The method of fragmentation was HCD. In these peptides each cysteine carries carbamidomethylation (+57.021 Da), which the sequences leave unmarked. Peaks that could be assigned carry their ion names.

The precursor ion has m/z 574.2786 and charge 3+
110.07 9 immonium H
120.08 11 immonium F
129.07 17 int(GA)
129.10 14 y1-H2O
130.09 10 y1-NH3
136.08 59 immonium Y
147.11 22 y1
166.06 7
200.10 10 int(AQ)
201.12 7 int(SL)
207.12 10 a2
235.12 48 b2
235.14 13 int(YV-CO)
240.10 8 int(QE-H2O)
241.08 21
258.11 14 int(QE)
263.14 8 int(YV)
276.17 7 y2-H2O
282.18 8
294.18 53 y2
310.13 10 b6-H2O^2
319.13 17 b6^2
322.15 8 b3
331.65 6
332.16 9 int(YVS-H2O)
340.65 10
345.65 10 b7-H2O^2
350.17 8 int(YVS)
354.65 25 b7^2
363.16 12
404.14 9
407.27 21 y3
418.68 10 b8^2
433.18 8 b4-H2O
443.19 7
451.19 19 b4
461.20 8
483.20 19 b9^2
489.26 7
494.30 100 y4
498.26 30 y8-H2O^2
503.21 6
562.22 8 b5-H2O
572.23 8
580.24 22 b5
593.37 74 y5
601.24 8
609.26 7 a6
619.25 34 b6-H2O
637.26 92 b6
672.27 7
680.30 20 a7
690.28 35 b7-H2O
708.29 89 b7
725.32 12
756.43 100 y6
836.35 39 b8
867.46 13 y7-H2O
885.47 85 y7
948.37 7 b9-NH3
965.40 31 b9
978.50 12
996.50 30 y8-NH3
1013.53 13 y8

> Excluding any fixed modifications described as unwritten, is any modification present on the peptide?
No modifications to list.

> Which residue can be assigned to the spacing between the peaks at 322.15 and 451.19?
Delta = 129.04; match: glutamate (E) (residue mass 129.04).

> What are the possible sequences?
PHSEEGAQEYVSLFK (very strong, 98%)